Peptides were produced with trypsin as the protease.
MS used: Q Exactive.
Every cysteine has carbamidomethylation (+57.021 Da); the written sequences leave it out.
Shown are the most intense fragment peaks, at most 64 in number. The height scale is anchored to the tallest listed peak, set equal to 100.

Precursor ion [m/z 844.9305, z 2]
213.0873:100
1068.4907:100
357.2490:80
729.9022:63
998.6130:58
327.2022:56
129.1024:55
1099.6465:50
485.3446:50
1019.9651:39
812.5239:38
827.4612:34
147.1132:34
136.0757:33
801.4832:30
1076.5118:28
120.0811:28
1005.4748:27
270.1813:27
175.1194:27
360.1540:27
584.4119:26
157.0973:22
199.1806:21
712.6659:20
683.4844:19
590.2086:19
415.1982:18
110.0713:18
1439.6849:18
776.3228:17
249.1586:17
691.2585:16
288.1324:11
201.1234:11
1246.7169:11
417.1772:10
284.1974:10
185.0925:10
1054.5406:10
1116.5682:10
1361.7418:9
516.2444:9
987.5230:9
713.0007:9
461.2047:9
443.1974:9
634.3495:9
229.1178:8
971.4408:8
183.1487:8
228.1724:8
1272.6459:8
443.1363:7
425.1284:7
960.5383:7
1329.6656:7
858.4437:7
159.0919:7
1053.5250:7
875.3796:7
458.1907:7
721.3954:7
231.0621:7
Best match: DDPDFTWEVVKPLK
Est. probability: 0.99
Alternatives: n/a
Molecular formula: C79H117N17O24
Monoisotopic mass: 1687.8457 Da
Matched intensity: 46%
Backbone bonds with an ion: 11 of 13
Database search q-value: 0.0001
Observed mass: 1687.846 Da
Order not shown by the fragments: P12-L13
Interpreted peaks: 147.11 y1+, 357.25 y3+, 485.34 y4+, 584.41 y5+, 683.48 y6+, 812.52 y7+, 998.61 y8+, 1099.65 y9+, 1246.72 y10+, 1361.74 y11+, 729.90 y12++, 231.06 b2+, 443.14 b4+, 590.21 b5+, 691.26 b6+, 129.10 y1-H2O+, 721.40 y12-NH3++, 425.13 b4-H2O+, 360.15 internal PDF, 415.20 internal WEV, 417.18 internal TWE, 461.20 internal PDFT, 516.24 internal TWEV, 776.32 internal PDFTWE, 120.08 immonium F, 159.09 immonium W